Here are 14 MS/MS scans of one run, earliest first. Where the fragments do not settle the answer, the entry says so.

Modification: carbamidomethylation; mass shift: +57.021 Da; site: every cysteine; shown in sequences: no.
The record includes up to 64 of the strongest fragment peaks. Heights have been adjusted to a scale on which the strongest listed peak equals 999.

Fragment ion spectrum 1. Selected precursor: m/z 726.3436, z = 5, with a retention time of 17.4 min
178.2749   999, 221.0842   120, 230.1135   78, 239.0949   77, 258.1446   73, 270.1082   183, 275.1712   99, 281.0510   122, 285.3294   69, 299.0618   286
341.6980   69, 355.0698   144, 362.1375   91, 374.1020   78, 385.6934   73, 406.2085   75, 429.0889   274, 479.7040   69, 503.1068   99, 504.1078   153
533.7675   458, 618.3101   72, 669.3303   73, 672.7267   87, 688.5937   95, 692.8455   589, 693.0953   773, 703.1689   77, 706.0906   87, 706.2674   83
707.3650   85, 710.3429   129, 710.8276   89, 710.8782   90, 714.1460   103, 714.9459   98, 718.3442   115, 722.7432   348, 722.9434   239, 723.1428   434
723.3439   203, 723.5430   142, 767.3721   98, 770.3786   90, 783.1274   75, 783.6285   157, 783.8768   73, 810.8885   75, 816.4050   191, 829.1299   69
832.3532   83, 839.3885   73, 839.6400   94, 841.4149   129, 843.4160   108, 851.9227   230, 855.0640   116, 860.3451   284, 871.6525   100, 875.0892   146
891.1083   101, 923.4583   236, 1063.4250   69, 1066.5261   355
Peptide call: GPDTQM[Oxidation]DVPPQTAHDEDKTQAIGIPQATHQEQK - 0.90
Formula: C151H239N45O57S
Explained intensity: 36%
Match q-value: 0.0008
Taxon: Saccharomyces cerevisiae
Stretches of unproven order: P2-D3, T4-V8, P10-Q20, A21-I24, P25-Q26, H29-E31, Q32-K33
Fragment ions: 275.1712 (y2); 669.3303 (y5); 770.3786 (y6); 385.6934 (y6++); 841.4149 (y7); 1066.5261 (y9); 533.7675 (y9++); 710.8782 (y13++); 891.1083 (y24+++); 923.4583 (y25+++); 714.9459 (y32^5); 270.1082 (b3); 860.3451 (b8); 258.1446 (y2-NH3); 832.3532 (a8); 722.7432 (prec-H2O^5); 722.9434 (prec-NH3^5); 362.1375 (M[Oxidation]DV internal); 723.1428 (prec-NH3^5 M+1); 723.3439 (prec-NH3^5 M+2); 723.5430 (prec-NH3^5 M+3)

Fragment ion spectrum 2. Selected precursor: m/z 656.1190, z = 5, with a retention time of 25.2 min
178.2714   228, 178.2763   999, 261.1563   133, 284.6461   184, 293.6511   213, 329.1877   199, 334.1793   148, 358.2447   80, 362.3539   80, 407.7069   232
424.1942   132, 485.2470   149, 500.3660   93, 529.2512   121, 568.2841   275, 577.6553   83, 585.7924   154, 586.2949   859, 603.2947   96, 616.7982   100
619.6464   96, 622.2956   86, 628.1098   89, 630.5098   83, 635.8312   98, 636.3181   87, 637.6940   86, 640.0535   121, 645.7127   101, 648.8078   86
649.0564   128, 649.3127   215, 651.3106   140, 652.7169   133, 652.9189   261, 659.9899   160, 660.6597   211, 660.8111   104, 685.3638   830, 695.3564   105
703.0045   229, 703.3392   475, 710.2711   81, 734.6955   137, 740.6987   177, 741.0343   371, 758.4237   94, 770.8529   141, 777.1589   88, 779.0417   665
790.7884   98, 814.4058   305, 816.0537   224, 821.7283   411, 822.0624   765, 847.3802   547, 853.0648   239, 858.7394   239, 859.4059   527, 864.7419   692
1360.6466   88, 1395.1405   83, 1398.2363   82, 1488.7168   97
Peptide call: VRNDTVEQDLELREGTTDMVKPSATDDNK - 0.90
Formula: C133H222N40O54S
Explained intensity: 61%
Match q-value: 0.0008
Taxon: Saccharomyces cerevisiae
Stretches of unproven order: V1-D4, R13-T17, M19-K21, P22-D27, N28-K29
Fragment ions: 261.1563 (y2); 847.3802 (y8); 424.1942 (y8++); 603.2947 (y11++); 660.8111 (y12++); 622.2956 (y17+++); 659.9899 (y18+++); 703.0045 (y19+++); 740.6987 (y20+++); 779.0417 (y21+++); 821.7283 (y22+++); 864.7419 (y23+++); 485.2470 (b4); 586.2949 (b5); 293.6511 (b5++); 685.3638 (b6); 814.4058 (b7); 407.7069 (b7++); 529.2512 (b9++); 585.7924 (b10++); 568.2841 (b5-H2O); 284.6461 (b5-H2O++); 334.1793 (b6-H2O++); 652.7169 (prec-NH3^5); 652.9189 (prec-NH3^5 M+1); 703.3392 (y19+++ M+1); 741.0343 (y20+++ M+1); 822.0624 (y22+++ M+1)

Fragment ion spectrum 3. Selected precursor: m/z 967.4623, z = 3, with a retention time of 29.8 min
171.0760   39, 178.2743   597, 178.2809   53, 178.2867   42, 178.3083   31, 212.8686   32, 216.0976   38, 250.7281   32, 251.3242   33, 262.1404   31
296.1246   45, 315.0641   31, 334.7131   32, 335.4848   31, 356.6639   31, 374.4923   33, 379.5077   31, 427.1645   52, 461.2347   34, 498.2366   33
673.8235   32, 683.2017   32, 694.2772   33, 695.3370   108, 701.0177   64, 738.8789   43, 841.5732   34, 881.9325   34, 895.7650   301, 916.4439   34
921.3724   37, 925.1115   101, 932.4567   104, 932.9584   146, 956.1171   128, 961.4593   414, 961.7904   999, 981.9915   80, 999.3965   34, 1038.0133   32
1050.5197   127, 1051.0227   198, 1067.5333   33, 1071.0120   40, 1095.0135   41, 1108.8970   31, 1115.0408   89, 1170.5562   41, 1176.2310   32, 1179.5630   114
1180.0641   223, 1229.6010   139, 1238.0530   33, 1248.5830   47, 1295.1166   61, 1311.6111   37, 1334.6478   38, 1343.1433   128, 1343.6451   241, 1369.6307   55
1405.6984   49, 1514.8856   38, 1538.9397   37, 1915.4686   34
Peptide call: QSPMVEEHVTSAEERPIVADSFAQDK - 0.90
Formula: C123H194N34O45S
Explained intensity: 61%
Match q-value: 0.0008
Taxon: Saccharomyces cerevisiae
Stretches of unproven order: Q1-S2, P3-V5, S11-D20, S21-F22, A23-Q24, D25-K26
Fragment ions: 262.1404 (y2); 461.2347 (y4); 695.3370 (y6); 881.9325 (y16++); 932.4567 (y17++); 981.9915 (y18++); 1050.5197 (y19++); 1115.0408 (y20++); 1179.5630 (y21++); 1343.1433 (y24++); 895.7650 (y24+++); 216.0976 (b2); 1170.5562 (y21-H2O++); 296.1246 (b3-NH3); 427.1645 (b4-NH3); 921.3724 (b8-NH3); 1095.0135 (b20-NH3++); 1311.6111 (b24-NH3++); 961.4593 (prec-H2O+++); 961.7904 (prec-NH3+++); 932.9584 (y17++ M+1); 1051.0227 (y19++ M+1); 1180.0641 (y21++ M+1); 1343.6451 (y24++ M+1)

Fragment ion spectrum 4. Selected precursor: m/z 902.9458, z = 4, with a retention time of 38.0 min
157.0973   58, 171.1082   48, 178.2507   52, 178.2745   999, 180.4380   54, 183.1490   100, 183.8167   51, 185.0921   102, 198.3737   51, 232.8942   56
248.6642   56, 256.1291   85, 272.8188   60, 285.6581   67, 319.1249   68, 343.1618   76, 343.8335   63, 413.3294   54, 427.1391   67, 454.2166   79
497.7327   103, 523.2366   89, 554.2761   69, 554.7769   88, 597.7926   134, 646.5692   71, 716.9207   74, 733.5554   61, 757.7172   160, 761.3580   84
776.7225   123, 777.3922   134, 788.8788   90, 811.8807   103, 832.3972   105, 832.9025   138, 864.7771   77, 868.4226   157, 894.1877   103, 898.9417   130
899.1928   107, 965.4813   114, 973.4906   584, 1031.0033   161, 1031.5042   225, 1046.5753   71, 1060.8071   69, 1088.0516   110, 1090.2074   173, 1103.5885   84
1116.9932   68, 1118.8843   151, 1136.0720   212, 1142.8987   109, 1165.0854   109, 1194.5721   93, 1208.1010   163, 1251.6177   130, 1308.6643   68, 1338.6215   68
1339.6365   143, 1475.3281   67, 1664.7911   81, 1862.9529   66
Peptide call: SPASSEAHLNLSSGPIDPILTGNIGNRYSHSSDSK - 0.90
Formula: C152H242N46O56
Explained intensity: 44%
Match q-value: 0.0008
Taxon: Saccharomyces cerevisiae
Stretches of unproven order: S1-P2, S5-N10, P15-I16, P18-I19, G22-H30, S31-K35
Fragment ions: 523.2366 (y5); 761.3580 (y14++); 811.8807 (y15++); 868.4226 (y16++); 973.4906 (y18++); 1031.0033 (y19++); 1136.0720 (y21++); 757.7172 (y21+++); 776.7225 (y22+++); 1208.1010 (y23++); 1251.6177 (y24++); 185.0921 (b2); 256.1291 (b3); 343.1618 (b4); 497.7327 (b10++); 554.2761 (b11++); 1194.5721 (b12); 597.7926 (b12++); 1338.6215 (b14); 832.3972 (b17++); 157.0973 (a2); 554.7769 (b11++ M+1); 832.9025 (b17++ M+1); 1031.5042 (y19++ M+1)

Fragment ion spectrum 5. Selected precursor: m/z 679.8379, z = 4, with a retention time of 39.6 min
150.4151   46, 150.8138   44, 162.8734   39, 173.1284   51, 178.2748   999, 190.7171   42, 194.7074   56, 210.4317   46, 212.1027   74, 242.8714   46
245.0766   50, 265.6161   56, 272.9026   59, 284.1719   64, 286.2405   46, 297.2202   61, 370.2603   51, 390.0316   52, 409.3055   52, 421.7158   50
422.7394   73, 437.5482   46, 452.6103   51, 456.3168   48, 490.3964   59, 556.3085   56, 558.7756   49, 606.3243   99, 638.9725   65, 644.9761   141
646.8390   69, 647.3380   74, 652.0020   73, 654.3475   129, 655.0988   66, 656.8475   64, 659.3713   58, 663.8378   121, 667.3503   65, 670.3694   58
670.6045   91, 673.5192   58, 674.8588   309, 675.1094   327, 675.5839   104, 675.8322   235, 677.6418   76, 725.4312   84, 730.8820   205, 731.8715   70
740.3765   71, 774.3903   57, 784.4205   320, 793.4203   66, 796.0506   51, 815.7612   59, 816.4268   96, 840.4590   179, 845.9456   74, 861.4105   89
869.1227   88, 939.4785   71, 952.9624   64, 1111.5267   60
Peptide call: KIGQEIDPNDM[Oxidation]FTGSNIDTLNIHK - 0.90
Formula: C116H186N32O41S
Explained intensity: 24%
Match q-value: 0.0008
Taxon: Saccharomyces cerevisiae
Stretches of unproven order: K1-E5, I6-D7, P8-N9, D10-F12, G14-I17, T19-I22, H23-K24
Fragment ions: 284.1719 (y2); 725.4312 (y6); 840.4590 (y7); 606.3243 (y11++); 656.8475 (y12++); 861.4105 (y15++); 644.9761 (y17+++); 556.3085 (b5); 784.4205 (b7); 663.8378 (prec-CH4SO++++); 675.5839 (prec-NH3++++); 675.8322 (prec-NH3++++ M+1)

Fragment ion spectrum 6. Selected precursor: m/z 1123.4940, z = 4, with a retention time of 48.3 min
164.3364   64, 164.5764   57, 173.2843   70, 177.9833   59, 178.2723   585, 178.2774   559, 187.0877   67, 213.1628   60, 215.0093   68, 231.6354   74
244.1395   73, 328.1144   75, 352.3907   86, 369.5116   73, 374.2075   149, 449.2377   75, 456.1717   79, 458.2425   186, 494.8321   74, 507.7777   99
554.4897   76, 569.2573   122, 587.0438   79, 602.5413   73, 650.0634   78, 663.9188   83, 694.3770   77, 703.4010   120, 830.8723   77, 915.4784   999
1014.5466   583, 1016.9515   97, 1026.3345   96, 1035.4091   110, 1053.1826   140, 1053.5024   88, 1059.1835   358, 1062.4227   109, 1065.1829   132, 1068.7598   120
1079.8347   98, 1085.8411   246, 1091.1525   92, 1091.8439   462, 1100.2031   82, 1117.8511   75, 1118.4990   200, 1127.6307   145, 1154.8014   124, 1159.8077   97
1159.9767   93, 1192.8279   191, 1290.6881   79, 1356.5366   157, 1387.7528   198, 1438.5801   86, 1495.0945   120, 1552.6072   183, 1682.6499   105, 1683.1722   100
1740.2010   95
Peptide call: VRSEKDSFSHNEQDGWEGDDDYDYNDPYIVPDDQILSK - 0.60
Fragment ions: 703.4010 (y6); 915.4784 (y8); 458.2425 (y8++); 1014.5466 (y9); 507.7777 (y9++); 1127.6307 (y10); 1290.6881 (y11); 1387.7528 (y12); 694.3770 (y12++); 1159.9767 (b20++); 1356.5366 (b23++); 1495.0945 (b25++); 1552.6072 (b26++); 1035.4091 (b26+++); 1682.6499 (b28++); 1159.8077 (b29+++); 1192.8279 (b30+++); 449.2377 (y8-H2O++); 328.1144 (PDD internal); 374.2075 (PYI internal); 456.1717 (PDDQ internal); 569.2573 (PDDQI internal)

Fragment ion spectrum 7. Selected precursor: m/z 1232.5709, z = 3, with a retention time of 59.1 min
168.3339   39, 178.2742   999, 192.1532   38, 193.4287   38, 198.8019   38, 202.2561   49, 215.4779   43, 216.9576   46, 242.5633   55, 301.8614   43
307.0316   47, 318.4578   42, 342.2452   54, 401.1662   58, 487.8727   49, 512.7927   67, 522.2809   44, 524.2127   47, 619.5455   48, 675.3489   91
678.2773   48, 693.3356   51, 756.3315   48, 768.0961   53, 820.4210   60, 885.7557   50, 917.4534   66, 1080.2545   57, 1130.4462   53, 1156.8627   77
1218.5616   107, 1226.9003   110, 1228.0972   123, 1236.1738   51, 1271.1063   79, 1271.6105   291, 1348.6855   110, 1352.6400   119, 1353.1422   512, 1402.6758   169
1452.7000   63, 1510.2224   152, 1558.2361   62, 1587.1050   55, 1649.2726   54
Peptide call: LDGDYNNTVYSSEQYIQELDKREDMIDQVSK - 0.90
Formula: C157H243N41O60S
Explained intensity: 17%
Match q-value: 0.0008
Taxon: Saccharomyces cerevisiae
Stretches of unproven order: L1-D4, Y5-N6, T8-V9, S11-I16, Q17-D20, K21-D24, M25-K31
Fragment ions: 820.4210 (y7); 1348.6855 (y11); 917.4534 (y15++); 1271.1063 (y21++); 1352.6400 (y22++); 1452.7000 (y24++); 401.1662 (b4); 678.2773 (b6); 1558.2361 (y26-NH3++); 1226.9003 (prec-NH3+++)

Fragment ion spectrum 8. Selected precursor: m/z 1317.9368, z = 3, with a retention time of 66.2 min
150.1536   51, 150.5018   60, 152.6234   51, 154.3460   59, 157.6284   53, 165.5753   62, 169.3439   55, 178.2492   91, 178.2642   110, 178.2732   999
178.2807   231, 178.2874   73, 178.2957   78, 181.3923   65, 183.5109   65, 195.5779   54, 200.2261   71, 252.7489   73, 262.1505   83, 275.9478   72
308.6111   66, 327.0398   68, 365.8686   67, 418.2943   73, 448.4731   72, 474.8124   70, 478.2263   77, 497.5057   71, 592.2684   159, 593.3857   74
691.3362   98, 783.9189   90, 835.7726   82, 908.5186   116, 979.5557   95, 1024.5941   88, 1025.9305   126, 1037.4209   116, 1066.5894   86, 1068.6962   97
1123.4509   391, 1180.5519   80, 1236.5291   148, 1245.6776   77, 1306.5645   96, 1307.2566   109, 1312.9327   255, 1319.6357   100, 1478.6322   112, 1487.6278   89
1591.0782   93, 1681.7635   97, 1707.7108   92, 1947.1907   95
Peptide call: SLISLASHVASEM[Oxidation]SIFDVNNNNNNQLSDDDVNSESR - 0.90
Formula: C160H255N49O66S
Explained intensity: 24%
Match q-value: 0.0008
Taxon: Saccharomyces cerevisiae
Stretches of unproven order: S1-V9, E12-N22, N24-Q25, S27-D30, S33-E34, S35-R36
Fragment ions: 262.1505 (y2); 478.2263 (y4); 592.2684 (y5); 691.3362 (y6); 1123.4509 (y10); 1236.5291 (y11); 1478.6322 (y13); 908.5186 (b9); 979.5557 (b10); 1066.5894 (b11); 1180.5519 (b22++)

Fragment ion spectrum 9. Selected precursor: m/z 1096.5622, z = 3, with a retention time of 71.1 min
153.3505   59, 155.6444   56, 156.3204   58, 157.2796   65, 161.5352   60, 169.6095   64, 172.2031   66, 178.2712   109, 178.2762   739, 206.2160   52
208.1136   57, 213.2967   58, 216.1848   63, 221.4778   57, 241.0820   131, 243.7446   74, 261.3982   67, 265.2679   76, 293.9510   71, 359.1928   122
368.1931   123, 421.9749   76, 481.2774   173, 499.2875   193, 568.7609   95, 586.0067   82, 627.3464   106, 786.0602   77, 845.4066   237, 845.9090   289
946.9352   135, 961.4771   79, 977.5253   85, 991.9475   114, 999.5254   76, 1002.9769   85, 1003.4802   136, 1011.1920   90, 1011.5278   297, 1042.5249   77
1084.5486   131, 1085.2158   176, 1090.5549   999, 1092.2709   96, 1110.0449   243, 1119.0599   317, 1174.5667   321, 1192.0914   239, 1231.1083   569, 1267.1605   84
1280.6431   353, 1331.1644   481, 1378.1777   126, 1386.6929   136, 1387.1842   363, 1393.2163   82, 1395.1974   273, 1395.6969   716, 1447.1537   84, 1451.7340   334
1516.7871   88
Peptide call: EQKLQTVLETLLSDVNQNQRNVNETMSR - 0.90
Formula: C135H231N43O50S
Explained intensity: 58%
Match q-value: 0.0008
Taxon: Saccharomyces cerevisiae
Stretches of unproven order: E1-K3, T10-L11, L12-D14, V15-R28
Fragment ions: 845.4066 (y14++); 1002.9769 (y17++); 1110.0449 (y19++); 1174.5667 (y20++); 1231.1083 (y21++); 1280.6431 (y22++); 1331.1644 (y23++); 1395.1974 (y24++); 1451.7340 (y25++); 499.2875 (b4); 627.3464 (b5); 1386.6929 (y24-NH3++); 241.0820 (b2-NH3); 368.1931 (b3-H2O); 481.2774 (b4-H2O); 1267.1605 (b22-H2O++); 1090.5549 (prec-H2O+++); 845.9090 (y14++ M+1); 1003.4802 (y17++ M+1); 1387.1842 (y24-NH3++ M+1); 1395.6969 (y24++ M+1)

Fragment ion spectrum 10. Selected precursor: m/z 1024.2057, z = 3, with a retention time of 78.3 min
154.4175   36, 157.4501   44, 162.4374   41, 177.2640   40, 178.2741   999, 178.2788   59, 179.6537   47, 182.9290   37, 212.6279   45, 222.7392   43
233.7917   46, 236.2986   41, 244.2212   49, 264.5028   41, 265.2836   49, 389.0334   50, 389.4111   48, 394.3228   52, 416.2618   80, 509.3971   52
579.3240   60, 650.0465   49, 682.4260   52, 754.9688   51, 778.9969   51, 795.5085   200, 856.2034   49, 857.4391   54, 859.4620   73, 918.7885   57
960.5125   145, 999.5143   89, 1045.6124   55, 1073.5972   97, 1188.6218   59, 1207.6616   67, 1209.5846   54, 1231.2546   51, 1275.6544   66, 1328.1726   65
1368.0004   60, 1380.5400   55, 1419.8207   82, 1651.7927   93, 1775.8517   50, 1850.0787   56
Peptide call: IREIGLLPEDALVNDFSDITSDQLLQR - 0.90
Formula: C134H220N36O46
Explained intensity: 31%
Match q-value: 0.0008
Taxon: Saccharomyces cerevisiae
Stretches of unproven order: I1-L6, P8-A11, L12-V13, N14-F16, S21-L24, L25-R27
Fragment ions: 416.2618 (y3); 859.4620 (y7); 960.5125 (y8); 1073.5972 (y9); 1188.6218 (y10); 1275.6544 (y11); 1651.7927 (y14); 682.4260 (b6); 795.5085 (b7); 1207.6616 (b11); 1419.8207 (b13); 999.5143 (b18++); 1328.1726 (b24++)

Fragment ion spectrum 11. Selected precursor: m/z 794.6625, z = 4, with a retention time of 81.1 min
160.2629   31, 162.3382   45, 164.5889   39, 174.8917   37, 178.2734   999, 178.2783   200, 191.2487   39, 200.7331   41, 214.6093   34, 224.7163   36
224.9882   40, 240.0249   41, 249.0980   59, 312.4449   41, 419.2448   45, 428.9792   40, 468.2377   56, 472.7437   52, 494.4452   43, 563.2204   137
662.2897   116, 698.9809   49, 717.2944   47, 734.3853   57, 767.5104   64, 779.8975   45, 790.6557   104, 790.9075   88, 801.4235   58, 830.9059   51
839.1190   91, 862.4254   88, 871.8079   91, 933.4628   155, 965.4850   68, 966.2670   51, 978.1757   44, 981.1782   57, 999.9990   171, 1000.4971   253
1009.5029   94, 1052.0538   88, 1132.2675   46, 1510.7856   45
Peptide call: [Gln->pyro-Glu]-QHENAVLELGTVQREIESLIAEETNNKK - 0.90
Formula: C135H223N39O49
Explained intensity: 29%
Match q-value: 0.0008
Taxon: Saccharomyces cerevisiae
Stretches of unproven order: Q1-H2, E3-A5, L7-R14, E15-E17, S18-I20, E22-K28
Fragment ions: 862.4254 (y7); 933.4628 (y8); 871.8079 (y23+++); 249.0980 (b2); 563.2204 (b5); 662.2897 (b6); 779.8975 (b14++); 965.4850 (b17++); 999.9990 (b18-H2O++); 1000.4971 (b18-NH3++)

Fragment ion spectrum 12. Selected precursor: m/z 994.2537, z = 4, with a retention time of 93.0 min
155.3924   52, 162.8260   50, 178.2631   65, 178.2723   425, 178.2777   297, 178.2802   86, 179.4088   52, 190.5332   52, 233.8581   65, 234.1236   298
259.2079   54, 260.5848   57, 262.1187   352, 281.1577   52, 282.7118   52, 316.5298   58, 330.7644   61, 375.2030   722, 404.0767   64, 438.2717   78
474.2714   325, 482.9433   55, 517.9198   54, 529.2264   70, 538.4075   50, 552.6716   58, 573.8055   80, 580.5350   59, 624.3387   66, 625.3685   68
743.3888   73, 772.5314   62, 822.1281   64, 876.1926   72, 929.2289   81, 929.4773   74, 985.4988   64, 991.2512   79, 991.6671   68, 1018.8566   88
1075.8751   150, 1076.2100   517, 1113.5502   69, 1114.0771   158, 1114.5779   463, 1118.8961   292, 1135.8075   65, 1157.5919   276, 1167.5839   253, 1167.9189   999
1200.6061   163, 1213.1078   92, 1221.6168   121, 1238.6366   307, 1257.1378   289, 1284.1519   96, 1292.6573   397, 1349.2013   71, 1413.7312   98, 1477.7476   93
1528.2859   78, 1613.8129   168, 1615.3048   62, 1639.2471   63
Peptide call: NFLVFQGDVEQIAAQSPVELSRMFEEVSGSIQYKK - 0.90
Formula: C178H277N45O56S
Explained intensity: 55%
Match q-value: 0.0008
Taxon: Saccharomyces cerevisiae
Stretches of unproven order: N1-F2, F5-Q6, G7-V9, E10-Q11, P17-Q32, Y33-K35
Fragment ions: 438.2717 (y3); 1114.0771 (y19++); 1157.5919 (y20++); 1221.6168 (y21++); 1257.1378 (y22++); 1292.6573 (y23++); 1349.2013 (y24++); 1477.7476 (y26++); 985.4988 (y26+++); 1075.8751 (y29+++); 1167.5839 (y31+++); 1200.6061 (y32+++); 262.1187 (b2); 375.2030 (b3); 474.2714 (b4); 1213.1078 (y21-NH3++); 1284.1519 (y23-NH3++); 234.1236 (a2); 1076.2100 (y29+++ M+1); 1167.9189 (y31+++ M+1)

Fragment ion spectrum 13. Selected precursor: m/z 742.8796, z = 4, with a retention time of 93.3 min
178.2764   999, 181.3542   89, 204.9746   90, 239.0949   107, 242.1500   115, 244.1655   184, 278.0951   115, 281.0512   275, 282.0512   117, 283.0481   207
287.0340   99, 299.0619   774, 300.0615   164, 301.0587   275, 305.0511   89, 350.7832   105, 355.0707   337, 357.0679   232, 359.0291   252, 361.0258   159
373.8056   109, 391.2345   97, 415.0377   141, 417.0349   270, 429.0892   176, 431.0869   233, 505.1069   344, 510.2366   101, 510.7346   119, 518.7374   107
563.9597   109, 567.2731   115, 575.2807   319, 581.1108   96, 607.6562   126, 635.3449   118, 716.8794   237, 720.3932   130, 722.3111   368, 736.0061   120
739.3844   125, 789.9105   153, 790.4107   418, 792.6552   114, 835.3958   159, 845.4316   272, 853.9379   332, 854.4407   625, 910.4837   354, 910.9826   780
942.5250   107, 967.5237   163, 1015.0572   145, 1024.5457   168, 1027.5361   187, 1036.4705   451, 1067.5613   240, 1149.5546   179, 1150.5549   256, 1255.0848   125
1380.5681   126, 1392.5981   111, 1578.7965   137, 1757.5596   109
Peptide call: KNSYDNLSNIIQFYQLWAHELFPK - 0.90
Formula: C140H202N34O38
Explained intensity: 29%
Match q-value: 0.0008
Taxon: Saccharomyces cerevisiae
Stretches of unproven order: K1-N6, S8-N9, F13-L16, W17-L21, P23-K24
Fragment ions: 244.1655 (y2); 391.2345 (y3); 1027.5361 (y8); 789.9105 (y12++); 853.9379 (y13++); 910.4837 (y14++); 1067.5613 (y17++); 722.3111 (b6); 835.3958 (b7); 1036.4705 (b9); 518.7374 (b9++); 1149.5546 (b10); 575.2807 (b10++); 845.4316 (y13-NH3++); 854.4407 (y13++ M+1)

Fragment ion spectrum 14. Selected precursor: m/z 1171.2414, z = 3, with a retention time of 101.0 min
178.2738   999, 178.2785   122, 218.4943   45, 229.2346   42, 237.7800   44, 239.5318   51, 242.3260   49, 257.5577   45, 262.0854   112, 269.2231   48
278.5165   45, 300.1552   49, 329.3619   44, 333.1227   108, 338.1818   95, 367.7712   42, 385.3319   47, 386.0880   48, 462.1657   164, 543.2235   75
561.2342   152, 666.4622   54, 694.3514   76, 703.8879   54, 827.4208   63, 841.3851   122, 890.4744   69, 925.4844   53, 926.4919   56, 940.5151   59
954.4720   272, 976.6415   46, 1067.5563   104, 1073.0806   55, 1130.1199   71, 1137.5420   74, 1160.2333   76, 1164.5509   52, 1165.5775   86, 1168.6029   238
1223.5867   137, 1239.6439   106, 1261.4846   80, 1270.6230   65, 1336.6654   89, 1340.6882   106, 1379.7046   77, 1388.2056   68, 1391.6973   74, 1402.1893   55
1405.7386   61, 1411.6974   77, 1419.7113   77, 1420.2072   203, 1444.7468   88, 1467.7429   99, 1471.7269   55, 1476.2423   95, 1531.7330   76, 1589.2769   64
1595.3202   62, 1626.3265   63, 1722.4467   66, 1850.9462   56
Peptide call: TCAEVIGGNSLFHIVVDTEETATLIM[Oxidation]NELYR - 0.90
Formula: C152H243N39O52S2
Explained intensity: 40%
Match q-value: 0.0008
Taxon: Saccharomyces cerevisiae
Stretches of unproven order: T1-C2, G7-E20, N27-L29, Y30-R31
Fragment ions: 338.1818 (y2); 694.3514 (y5); 841.3851 (y6); 954.4720 (y7); 1067.5563 (y8); 1168.6029 (y9); 1239.6439 (y10); 1340.6882 (y11); 1419.7113 (y25++); 1476.2423 (y26++); 262.0854 (b2); 333.1227 (b3); 462.1657 (b4); 561.2342 (b5); 890.4744 (y7-CH4SO); 1405.7386 (y12-CH4SO); 1467.7429 (y26-NH3++); 543.2235 (b5-H2O); 1270.6230 (b24-H2O++); 300.1552 (AEV internal); 1420.2072 (y25++ M+1)

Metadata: The sample analysed here came from Saccharomyces cerevisiae. Purified proteins crosslinked with sulfo-SDA (UV 365 nm), acetone precipitated, reduced, alkylated, digested with LysC and trypsin, desalted on C18 StageTips, and fractionated by peptide size exclusion chromatography to enrich crosslinks; Orbitrap Fusion Lumos. Sample details: material: purified proteins (cohesin, Tof1-Csm3, Chl1); treatment: with Mrc1; extract: size exclusion chromatography crosslink enrichment; fraction: SEC fraction 7. enzyme=trypsin. Measurements were performed with Orbitrap Fusion Lumos as the instrument.